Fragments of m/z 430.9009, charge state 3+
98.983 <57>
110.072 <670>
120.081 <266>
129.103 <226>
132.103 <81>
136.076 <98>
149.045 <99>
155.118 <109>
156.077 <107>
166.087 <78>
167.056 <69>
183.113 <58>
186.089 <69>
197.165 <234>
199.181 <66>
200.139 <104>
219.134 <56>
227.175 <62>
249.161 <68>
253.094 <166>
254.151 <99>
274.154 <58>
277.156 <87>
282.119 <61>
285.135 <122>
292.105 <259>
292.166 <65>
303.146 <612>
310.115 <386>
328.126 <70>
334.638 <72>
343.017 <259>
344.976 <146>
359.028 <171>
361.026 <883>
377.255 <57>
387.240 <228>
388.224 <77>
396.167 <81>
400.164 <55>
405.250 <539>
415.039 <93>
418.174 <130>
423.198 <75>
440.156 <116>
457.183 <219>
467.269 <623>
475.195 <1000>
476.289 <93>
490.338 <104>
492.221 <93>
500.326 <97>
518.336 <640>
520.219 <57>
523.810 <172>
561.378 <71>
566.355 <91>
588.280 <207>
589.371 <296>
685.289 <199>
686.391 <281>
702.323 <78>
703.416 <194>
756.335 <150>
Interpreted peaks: 166.087: y1, 303.146: y2, 418.174: y3, 475.195: y4, 588.280: y5, 702.323: y6, 292.166: b2, 405.250: b3, 518.336: b4, 589.371: b5, 703.416: b6, 285.135: y2-H2O, 400.164: y3-H2O, 457.183: y4-H2O, 685.289: y6-NH3, 756.335: y7-NH3, 274.154: b2-H2O, 387.240: b3-H2O, 388.224: b3-NH3, 500.326: b4-H2O, 686.391: b6-NH3, 377.255: a3, 490.338: a4, 561.378: a5, 186.089: AN internal, 199.181: IL-CO internal, 227.175: IL internal, 249.161: YI-CO internal, 253.094: DH internal, 277.156: YI internal, 310.115: GDH internal, 423.198: IGDH internal, 110.072: imm(H), 120.081: imm(F), 136.076: imm(Y)
What it could be: {"KYILANIGDHF": 0.99}
PTMs: none | Elemental formula: C61H91N15O16 | Monoisotopic mass: 1289.6768 Da | Matched intensity: 62% | Backbone bonds with an ion: 9 of 10 | Taxon: Homo sapiens | Order taken from the database: K1-Y2

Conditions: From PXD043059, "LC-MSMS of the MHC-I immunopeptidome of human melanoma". The sample material stems from Homo sapiens. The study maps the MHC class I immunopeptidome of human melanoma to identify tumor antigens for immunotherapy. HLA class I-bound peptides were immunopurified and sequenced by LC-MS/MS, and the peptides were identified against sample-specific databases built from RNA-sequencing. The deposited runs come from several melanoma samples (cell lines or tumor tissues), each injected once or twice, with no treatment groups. Conditions of this sample: extract: MHC class I immunoprecipitated peptides. Data were acquired on peptides that had not been treated with a protease. Measurements were performed with orbitrap as the instrument.